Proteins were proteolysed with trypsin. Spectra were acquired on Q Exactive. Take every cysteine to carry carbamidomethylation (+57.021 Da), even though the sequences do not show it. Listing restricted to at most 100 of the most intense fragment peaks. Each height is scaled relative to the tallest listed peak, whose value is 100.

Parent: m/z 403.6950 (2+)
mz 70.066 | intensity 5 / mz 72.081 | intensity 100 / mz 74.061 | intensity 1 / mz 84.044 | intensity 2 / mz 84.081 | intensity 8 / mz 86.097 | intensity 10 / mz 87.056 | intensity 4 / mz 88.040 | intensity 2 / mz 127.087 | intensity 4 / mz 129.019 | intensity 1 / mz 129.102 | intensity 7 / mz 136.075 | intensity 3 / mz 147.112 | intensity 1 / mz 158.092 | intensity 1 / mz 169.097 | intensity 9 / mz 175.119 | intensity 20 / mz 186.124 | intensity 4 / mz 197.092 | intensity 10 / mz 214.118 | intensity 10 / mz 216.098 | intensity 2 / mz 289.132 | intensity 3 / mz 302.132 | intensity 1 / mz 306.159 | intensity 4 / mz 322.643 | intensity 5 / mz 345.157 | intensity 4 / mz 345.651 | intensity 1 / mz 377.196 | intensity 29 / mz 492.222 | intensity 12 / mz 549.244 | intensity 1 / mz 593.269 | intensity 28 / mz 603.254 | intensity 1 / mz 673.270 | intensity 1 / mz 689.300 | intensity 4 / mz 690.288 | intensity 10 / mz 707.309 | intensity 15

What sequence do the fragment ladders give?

The 2+ precursor at m/z 403.6950 corresponds to a neutral mass of 805.375 Da.

From the C-terminus, the y series, with water plus one proton (19.018) as its origin:
y1 175.119: +156.101 = R
y2 306.159: +131.040 = M
y3 377.196: +71.037 = A
y4 492.222: +115.026 = D
y5 593.269: +101.047 = T
y6 707.309: +114.040 = N
Gap from the last y ion to MH+: 99.07 = V

This spectrum was matched to VNTDAMR, which has a computed mass of 805.375 Da.

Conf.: 99%
Ion assignments: {"imm. V": 72.081, "imm. T": 74.061, "imm. N": 87.056, "imm. D": 88.040, "y(1)-NH3": 158.092, "y(1)": 175.119, "a(2)": 186.124, "b(2)-NH3": 197.092, "b(2)": 214.118, "internal NT": 216.098, "y(2)-NH3": 289.132, "y(2)": 306.159, "y(6)-H2O^2+": 345.157, "y(6)-NH3^2+": 345.651, "y(3)": 377.196, "y(4)": 492.222, "y(5)": 593.269, "y(6)-H2O": 689.300, "y(6)-NH3": 690.288, "y(6)": 707.309}